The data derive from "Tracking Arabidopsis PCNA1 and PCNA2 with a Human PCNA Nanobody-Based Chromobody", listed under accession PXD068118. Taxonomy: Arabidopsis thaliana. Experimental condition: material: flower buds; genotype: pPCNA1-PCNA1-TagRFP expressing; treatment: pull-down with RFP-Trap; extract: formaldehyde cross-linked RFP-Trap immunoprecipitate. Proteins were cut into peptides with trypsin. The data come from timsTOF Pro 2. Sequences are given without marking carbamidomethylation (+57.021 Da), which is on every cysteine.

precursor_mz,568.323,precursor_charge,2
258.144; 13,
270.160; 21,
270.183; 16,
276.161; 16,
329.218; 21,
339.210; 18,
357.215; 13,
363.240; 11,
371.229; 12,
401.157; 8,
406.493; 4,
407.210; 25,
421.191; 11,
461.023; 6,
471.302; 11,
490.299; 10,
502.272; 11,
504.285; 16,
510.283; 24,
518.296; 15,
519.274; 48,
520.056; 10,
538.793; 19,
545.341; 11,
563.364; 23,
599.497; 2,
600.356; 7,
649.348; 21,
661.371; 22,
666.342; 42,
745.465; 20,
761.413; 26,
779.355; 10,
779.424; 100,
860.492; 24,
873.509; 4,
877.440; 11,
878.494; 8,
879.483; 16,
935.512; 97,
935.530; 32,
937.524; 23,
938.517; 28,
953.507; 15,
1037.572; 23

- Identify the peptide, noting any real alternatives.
  VTGVIFKDEK
Match confidence: high

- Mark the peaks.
  y4 at 519.274, y5 at 666.342, y6 at 779.424, y7 at 878.494, y8 at 935.512, b3 at 258.144, b4 at 357.215, b7 at 745.465, b8 at 860.492, y6-H2O at 761.413, a4 at 329.218, internal TGVI at 371.229

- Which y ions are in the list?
  y4, y5, y6, y7 and y8.

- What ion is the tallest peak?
  The annotation at m/z 779.424 is y6, which stands for the last 6 residues (IFKDEK), charge 1+.

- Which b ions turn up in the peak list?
  b3, b4, b7 and b8.

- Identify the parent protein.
  Protein HOTHEAD (HTH, Q9S746), residues 264 to 273; the same sequence is also encoded elsewhere (other genes: 2).